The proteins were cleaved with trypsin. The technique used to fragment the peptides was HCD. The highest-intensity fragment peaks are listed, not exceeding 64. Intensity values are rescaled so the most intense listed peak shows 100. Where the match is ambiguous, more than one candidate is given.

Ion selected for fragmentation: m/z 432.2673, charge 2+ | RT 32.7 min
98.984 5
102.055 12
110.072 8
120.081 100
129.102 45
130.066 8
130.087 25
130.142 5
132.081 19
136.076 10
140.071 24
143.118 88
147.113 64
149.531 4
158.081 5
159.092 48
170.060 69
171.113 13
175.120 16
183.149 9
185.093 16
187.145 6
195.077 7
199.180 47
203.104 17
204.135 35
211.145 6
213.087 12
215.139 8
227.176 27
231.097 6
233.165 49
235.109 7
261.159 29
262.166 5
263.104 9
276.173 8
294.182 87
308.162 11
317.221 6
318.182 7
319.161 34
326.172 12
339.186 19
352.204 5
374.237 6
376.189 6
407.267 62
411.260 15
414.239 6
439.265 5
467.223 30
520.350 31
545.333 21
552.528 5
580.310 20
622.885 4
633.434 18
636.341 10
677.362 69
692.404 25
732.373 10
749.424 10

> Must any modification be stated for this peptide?
No.

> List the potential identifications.
ETLIIFK
Estimated confidence: 0.98
Close rivals: none

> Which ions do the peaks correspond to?
a1 102.055
immonium F 120.081
y1-H2O 129.102
y1-NH3 130.087
y1 147.113
a2 203.104
b2-H2O 213.087
b2 231.097
y2-H2O 276.173
y2 294.182
y5(2+) 317.221
b3-H2O 326.172
y3 407.267
y4 520.350
y5 633.434

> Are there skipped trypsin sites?
No missed sites.

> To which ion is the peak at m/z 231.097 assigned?
What appears at m/z 231.097 is b2, namely the first 2 residues (ET), charge 1+.